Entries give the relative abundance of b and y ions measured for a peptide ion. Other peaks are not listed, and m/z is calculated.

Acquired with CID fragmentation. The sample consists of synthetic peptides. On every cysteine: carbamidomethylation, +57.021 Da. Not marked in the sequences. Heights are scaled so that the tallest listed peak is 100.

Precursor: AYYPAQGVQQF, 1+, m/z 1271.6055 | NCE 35
{566.261, 1} (b5);{578.293, 2} (y5);{694.320, 7} (b6);
{706.352, 10} (y6);{751.341, 3} (b7);{850.409, 22} (b8);
{874.442, 100} (y8);{978.468, 17} (b9);{1037.505, 40} (y9);
{1106.526, 33} (b10)

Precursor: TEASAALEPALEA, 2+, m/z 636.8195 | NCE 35
{219.098, 20} (y2);{332.182, 10} (y3);{403.219, 25} (y4);
{500.271, 5} (y5);{629.314, 5} (y6);{742.398, 20} (y7);
{773.368, 10} (b8);{870.420, 83} (b9);{941.457, 58} (b10);
{1054.542, 100} (b11)

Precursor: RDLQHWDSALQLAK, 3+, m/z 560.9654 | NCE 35
{218.150, 8} (y2);{257.143, 2} (b4^2+);{272.135, 8} (b2);
{325.672, 44} (b5^2+);{331.234, 10} (y3);{385.219, 4} (b3);
{418.712, 60} (b6^2+);{423.240, 3} (y8^2+);{459.293, 7} (y4);
{476.225, 68} (b7^2+);{513.278, 67} (b4);{516.280, 13} (y9^2+);
{519.741, 17} (b8^2+);{555.260, 65} (b9^2+);{572.377, 12} (y5);
{584.809, 23} (y10^2+);{611.802, 27} (b10^2+);{643.414, 11} (y6);
{650.337, 100} (b5);{675.831, 94} (b11^2+);{705.380, 9} (y12^2+);
{730.446, 52} (y7);{732.373, 48} (b12^2+);{767.892, 30} (b13^2+);
{836.416, 4} (b6);{845.473, 92} (y8);{951.443, 5} (b7);
{1031.552, 34} (y9);{1168.611, 1} (y10);{1222.596, 2} (b10)

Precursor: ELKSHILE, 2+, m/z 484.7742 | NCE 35
{148.060, 14} (y1);{261.145, 100} (y2);{354.706, 14} (b6^2+);
{411.248, 57} (b7^2+);{420.253, 57} (y7^2+);{598.320, 29} (y5);
{708.404, 57} (b6);{726.414, 29} (y6);{821.488, 29} (b7)

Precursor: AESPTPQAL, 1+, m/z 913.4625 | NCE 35
{428.250, 98} (y4);{486.219, 2} (b5);{529.298, 4} (y5);
{626.351, 100} (y6);{711.331, 23} (b7);{713.383, 66} (y7);
{782.368, 77} (b8)

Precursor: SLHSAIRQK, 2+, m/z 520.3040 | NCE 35
{275.171, 2} (y2);{338.182, 19} (b3);{351.716, 1} (y6^2+);
{383.222, 2} (b7^2+);{420.246, 100} (y7^2+);{425.214, 7} (b4);
{431.272, 10} (y3);{447.251, 12} (b8^2+);{476.788, 6} (y8^2+);
{496.251, 6} (b5);{544.357, 12} (y4);{609.336, 4} (b6);
{615.394, 19} (y5);{702.426, 53} (y6);{765.437, 5} (b7);
{839.485, 6} (y7);{893.495, 3} (b8)

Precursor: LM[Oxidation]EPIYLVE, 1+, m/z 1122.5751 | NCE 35
{390.169, 2} (b3);{487.222, 9} (b4);{523.276, 2} (y4);
{600.306, 11} (b5);{636.360, 2} (y5);{733.413, 14} (y6);
{763.370, 25} (b6);{862.456, 15} (y7);{876.454, 55} (b7);
{975.522, 100} (b8);{1009.491, 3} (y8)

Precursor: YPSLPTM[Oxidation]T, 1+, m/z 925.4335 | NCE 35
{267.101, 3} (y2);{368.149, 3} (y3);{461.239, 5} (b4);
{465.201, 100} (y4);{558.292, 1} (b5);{578.285, 15} (y5);
{659.340, 4} (b6);{665.317, 2} (y6);{762.370, 8} (y7);
{806.375, 13} (b7)

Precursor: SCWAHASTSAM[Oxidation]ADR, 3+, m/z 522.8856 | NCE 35
{175.119, 7} (y1);{248.070, 17} (b2);{254.613, 5} (y4^2+);
{290.146, 12} (y2);{321.626, 3} (b5^2+);{333.647, 13} (y6^2+);
{357.145, 8} (b6^2+);{361.183, 19} (y3);{384.171, 8} (y7^2+);
{400.661, 7} (b7^2+);{427.687, 3} (y8^2+);{434.149, 5} (b3);
{451.185, 12} (b8^2+);{463.206, 3} (y9^2+);{494.701, 9} (b9^2+);
{505.186, 36} (b4);{508.218, 39} (y4);{530.219, 7} (b10^2+);
{531.735, 9} (y10^2+);{567.254, 13} (y11^2+);{579.255, 24} (y5);
{603.737, 13} (b11^2+);{639.255, 5} (b12^2+);{642.245, 24} (b5);
{660.294, 100} (y12^2+);{666.288, 21} (y6);{696.769, 4} (b13^2+);
{713.282, 11} (b6);{740.309, 4} (y13^2+);{767.335, 8} (y7);
{800.314, 7} (b7);{854.367, 4} (y8);{901.362, 7} (b8);
{925.404, 3} (y9);{988.394, 3} (b9);{1059.431, 3} (b10)

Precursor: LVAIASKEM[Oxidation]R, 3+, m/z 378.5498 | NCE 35
{213.160, 12} (b2);{284.197, 1} (b3);{369.184, 4} (y6^2+);
{425.726, 3} (y7^2+);{461.245, 100} (y8^2+);{510.779, 4} (y9^2+)

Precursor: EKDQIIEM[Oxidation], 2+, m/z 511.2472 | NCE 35
{166.053, 39} (y1);{251.119, 16} (b4^2+);{258.145, 2} (b2);
{295.096, 100} (y2);{364.203, 2} (b6^2+);{373.172, 3} (b3);
{408.180, 99} (y3);{428.724, 11} (b7^2+);{521.264, 16} (y4);
{614.314, 35} (b5);{649.323, 6} (y5);{727.398, 48} (b6);
{764.349, 22} (y6);{856.441, 31} (b7)

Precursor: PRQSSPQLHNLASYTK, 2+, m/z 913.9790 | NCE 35
{382.220, 2} (b3);{411.224, 10} (y3);{469.252, 12} (b4);
{498.256, 29} (y4);{516.273, 6} (b9^2+);{523.785, 2} (y9^2+);
{556.284, 19} (b5);{569.293, 29} (y5);{573.294, 31} (b10^2+);
{629.836, 22} (b11^2+);{636.341, 1} (y11^2+);{653.337, 2} (b6);
{665.355, 57} (b12^2+);{679.857, 1} (y12^2+);{682.377, 22} (y6);
{708.871, 31} (b13^2+);{723.373, 1} (y13^2+);{781.395, 100} (b7);
{787.402, 5} (y14^2+);{790.402, 59} (b14^2+);{796.420, 43} (y7);
{840.926, 93} (b15^2+);{865.453, 8} (y15^2+);{894.479, 54} (b8);
{933.479, 34} (y8);{1031.538, 64} (b9);{1046.563, 14} (y9);
{1145.581, 27} (b10);{1174.621, 2} (y10);{1258.665, 34} (b11);
{1271.674, 37} (y11);{1329.702, 50} (b12);{1358.706, 8} (y12);
{1416.734, 6} (b13);{1445.738, 3} (y13);{1573.797, 6} (y14);
{1579.798, 6} (b14);{1680.845, 1} (b15)